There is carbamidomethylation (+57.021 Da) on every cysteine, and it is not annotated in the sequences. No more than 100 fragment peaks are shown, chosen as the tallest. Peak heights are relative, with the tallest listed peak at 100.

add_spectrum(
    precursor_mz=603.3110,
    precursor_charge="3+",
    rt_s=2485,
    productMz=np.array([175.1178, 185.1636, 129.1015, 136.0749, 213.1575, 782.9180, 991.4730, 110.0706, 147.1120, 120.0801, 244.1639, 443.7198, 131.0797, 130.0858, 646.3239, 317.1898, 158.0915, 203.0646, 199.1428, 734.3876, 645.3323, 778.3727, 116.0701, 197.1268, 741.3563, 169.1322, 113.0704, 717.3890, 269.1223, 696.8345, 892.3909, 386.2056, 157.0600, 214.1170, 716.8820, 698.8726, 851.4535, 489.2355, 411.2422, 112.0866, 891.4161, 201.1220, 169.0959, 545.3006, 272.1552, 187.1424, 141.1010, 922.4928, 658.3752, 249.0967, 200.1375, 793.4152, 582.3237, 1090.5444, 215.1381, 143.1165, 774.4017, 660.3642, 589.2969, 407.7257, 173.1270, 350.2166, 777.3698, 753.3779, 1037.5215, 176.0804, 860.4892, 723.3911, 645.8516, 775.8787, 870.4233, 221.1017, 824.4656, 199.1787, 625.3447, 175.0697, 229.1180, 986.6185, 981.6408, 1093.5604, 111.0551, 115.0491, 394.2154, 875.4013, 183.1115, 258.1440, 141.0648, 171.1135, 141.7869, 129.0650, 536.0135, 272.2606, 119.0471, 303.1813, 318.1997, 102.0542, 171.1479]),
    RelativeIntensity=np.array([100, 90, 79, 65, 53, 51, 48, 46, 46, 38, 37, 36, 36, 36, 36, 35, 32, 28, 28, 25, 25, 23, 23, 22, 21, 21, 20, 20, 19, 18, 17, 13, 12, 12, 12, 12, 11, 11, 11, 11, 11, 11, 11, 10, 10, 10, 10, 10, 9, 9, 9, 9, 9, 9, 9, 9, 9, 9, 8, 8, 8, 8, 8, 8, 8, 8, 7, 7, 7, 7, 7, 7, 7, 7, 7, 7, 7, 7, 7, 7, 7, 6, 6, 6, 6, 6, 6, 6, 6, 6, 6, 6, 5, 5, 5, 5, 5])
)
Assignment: TRERLDDYTLELQR, very strong
PTMs: none | Elemental formula: C76H126N24O27 | Calculated monoisotopic mass: 1806.9224 Da | Precursor error: -6.2 ppm | Intensity explained: 20% | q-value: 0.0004 | Protein: Transcription regulator PadR N-terminal domain-containing protein (SCO3900, Q9X8T6) | Protein positions: 148-161 | Measured neutral mass: 1806.911 Da
Peaks accounted for: y1 175.1178, imm(Y) 136.0749, b7²⁺ 443.7198, y1-NH3 158.0915, b11²⁺ 696.8345, b6²⁺ 386.2056, imm(R-NH3) 112.0866, y4 545.3006, b4²⁺ 272.1552, y7 922.4928, y5 658.3752, b12²⁺ 753.3779, y8 1037.5215, y12²⁺ 775.8787, imm(E) 102.0542

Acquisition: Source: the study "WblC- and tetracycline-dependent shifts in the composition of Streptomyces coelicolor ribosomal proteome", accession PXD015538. Biological source: Streptomyces coelicolor A3(2). Experimental condition: strain: A3(2); material: 70S ribosome fraction; genotype: wblC deletion mutant; treatment: tetracycline; dose: 0.25 µg/ml; time: 2 h. Peptides were generated by digestion with trypsin. Data were collected with HCD fragmentation on Q Exactive.